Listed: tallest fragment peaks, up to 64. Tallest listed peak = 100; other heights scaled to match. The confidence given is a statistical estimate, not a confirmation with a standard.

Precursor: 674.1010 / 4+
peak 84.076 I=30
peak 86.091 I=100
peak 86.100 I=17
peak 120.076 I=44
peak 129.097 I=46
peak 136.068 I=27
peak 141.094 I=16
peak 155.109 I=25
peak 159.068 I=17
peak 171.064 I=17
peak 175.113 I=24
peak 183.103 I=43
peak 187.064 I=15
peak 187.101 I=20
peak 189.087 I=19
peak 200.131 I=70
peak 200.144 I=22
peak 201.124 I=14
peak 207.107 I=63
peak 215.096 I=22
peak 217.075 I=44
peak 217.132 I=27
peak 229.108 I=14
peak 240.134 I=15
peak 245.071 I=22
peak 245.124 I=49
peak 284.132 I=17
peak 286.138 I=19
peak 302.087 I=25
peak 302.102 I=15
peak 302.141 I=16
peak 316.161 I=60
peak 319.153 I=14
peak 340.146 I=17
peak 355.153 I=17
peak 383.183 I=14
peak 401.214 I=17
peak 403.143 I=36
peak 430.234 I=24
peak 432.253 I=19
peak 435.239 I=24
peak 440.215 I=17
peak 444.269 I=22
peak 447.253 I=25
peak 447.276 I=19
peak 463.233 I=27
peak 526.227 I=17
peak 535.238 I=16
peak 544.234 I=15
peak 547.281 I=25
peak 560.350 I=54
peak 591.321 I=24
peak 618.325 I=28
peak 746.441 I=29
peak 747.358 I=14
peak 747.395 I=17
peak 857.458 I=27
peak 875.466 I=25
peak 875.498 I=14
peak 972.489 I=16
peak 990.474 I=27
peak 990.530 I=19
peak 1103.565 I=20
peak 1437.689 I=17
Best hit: NLTDADVSALKPFAFIDEADISGRK - possible
Precursor neutral mass: 2692.375 Da
Peak labels: y4-17 430.23, y4 447.28, y5 560.35, y8-18 857.46, y8 875.47, y9-18 972.49, y9 990.47, y10 1103.57

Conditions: The analysed material came from Bacillus subtilis. Sample conditions: extract: phosphopeptide enrichment. enzyme=trypsin. Mass spectrometer used: TripleTOF 5600.